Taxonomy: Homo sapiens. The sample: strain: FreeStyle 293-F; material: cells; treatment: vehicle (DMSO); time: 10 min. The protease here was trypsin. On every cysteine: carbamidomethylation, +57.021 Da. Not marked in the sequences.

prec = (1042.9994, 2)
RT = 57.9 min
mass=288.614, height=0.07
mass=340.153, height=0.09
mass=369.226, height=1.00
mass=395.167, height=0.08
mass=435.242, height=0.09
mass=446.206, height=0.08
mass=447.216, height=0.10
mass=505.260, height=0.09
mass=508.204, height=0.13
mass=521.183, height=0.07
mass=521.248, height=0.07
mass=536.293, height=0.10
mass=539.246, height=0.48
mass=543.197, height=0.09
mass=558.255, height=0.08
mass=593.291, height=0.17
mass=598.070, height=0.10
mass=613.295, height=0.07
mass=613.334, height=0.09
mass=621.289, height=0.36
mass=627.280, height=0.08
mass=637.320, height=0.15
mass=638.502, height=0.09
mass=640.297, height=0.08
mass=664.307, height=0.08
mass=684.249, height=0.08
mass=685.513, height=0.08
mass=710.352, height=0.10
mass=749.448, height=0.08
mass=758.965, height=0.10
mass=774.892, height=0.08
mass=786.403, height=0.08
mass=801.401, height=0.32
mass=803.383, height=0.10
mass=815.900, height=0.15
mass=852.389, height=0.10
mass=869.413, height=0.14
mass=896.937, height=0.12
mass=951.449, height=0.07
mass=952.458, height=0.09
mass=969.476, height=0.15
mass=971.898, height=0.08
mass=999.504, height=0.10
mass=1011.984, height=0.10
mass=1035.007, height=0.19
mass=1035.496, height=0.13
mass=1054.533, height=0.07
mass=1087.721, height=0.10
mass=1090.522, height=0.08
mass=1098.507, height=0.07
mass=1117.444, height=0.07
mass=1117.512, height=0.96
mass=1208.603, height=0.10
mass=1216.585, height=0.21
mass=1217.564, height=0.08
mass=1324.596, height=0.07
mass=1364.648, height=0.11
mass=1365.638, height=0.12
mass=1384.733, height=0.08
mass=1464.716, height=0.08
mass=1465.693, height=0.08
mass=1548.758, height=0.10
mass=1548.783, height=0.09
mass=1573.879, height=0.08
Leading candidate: YETNLTFVGCVGM(ox)LDPPR (prob. 90%)
Precursor mass error: +6.5 ppm
Matched intensity: 43%
Bond coverage: 7 of 17
Species: Homo sapiens
Neutral mass: 2083.984 Da
Residues whose order the peaks leave open: Y1-E2, T3-N4, T6-F7, G9-V11, G12-D15, P16-R18
Peak identities: y3+ = 369.226, b4+ = 508.204, a5+ = 593.291, b5+ = 621.289, y7+ = 801.401, b7-NH3+ = 852.389, b7+ = 869.413, y16++ = 896.937, b8-NH3+ = 951.449, y17-H2O++ = 952.458, y10+ = 1117.512, y11+ = 1216.585, b12-NH3+ = 1324.596, y13+ = 1464.716